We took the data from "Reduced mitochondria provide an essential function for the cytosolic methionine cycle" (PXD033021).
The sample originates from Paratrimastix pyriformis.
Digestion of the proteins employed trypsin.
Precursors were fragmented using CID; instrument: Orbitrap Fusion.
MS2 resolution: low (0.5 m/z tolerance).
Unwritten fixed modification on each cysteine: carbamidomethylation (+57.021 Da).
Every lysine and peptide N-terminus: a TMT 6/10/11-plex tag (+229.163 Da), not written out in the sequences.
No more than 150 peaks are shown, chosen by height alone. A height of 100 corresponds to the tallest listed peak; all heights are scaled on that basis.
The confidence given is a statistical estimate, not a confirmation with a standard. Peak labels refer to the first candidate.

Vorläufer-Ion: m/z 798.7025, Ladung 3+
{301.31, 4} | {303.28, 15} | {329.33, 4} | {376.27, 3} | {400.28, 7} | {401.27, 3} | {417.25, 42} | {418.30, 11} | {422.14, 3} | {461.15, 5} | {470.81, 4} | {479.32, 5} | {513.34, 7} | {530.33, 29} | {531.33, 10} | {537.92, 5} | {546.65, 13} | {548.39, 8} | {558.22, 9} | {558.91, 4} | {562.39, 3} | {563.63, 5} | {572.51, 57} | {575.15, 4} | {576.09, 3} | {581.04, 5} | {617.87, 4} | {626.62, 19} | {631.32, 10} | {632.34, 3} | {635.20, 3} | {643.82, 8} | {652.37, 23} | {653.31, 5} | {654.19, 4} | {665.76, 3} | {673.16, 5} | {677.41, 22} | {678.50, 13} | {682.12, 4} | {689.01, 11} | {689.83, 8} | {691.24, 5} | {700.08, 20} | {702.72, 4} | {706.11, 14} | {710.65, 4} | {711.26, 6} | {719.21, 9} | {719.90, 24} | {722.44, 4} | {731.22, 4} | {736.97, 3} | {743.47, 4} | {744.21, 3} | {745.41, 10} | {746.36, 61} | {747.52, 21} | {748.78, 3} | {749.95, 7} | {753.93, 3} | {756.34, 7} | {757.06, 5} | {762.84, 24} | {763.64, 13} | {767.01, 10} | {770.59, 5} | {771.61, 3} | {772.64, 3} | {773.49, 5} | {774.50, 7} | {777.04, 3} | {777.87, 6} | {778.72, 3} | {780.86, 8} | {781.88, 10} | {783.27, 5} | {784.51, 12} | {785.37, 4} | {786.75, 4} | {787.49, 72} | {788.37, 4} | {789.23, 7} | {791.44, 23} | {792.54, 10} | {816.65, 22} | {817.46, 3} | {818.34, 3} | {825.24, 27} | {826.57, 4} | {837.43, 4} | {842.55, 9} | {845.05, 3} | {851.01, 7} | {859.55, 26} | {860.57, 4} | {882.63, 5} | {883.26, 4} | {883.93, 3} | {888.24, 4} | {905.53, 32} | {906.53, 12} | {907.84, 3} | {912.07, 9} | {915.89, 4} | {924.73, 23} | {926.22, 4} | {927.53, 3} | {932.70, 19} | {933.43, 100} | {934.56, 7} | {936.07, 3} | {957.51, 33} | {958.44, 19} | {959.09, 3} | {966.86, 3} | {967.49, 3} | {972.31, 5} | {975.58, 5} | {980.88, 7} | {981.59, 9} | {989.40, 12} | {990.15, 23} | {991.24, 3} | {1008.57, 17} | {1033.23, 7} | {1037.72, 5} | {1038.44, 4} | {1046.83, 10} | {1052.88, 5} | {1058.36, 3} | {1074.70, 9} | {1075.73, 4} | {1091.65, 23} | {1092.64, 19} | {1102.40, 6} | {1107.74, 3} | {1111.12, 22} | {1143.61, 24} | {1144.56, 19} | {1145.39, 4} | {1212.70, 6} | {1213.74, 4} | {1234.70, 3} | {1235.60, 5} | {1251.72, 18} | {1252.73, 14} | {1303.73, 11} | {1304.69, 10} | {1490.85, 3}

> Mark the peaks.
303.28 = y2 +QR | 417.25 = y3 +N | 530.33 = y4 +L | 677.41 = y5 +F | 791.44 = y6 +N | 905.53 = y7 +N | 1091.65 = y8 +W | 546.65 = y8^2 | 1251.72 = y9 +C | 626.62 = y9^2 | 719.21 = y10^2 +W | 825.24 = y12^2 +PN | 301.31 = b1 +A | 631.32 = b4 +NSE | 746.36 = b5 +D | 957.51 = b7 +PN | 1143.61 = b8 +W | 572.51 = b8^2 | 1303.73 = b9 +C | 652.37 = b9^2 | 745.41 = b10^2 +W | 859.55 = b12^2 +NN | 989.40 = b14^2 +FL | 513.34 = y4-17 | 981.59 = y15-18^2 | 418.30 = y3 isotope | 531.33 = y4 isotope | 632.34 = b4 isotope | 747.52 = b5 isotope | 792.54 = y6 isotope | 906.53 = y7 isotope | 958.44 = b7 isotope | 1092.64 = y8 isotope | 1144.56 = b8 isotope | 1252.73 = y9 isotope | 1304.69 = b9 isotope

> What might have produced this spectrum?
1. ANSEDPNWCWNNFLNQR 99%

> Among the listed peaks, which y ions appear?
y2, y3, y4, y5, y6, y7, y8, y9, y10 and y12.

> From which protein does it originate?
RNA helicase (PAPYR_278, A0ABQ8UVB4), residues 1600 to 1616.

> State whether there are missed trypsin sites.
No.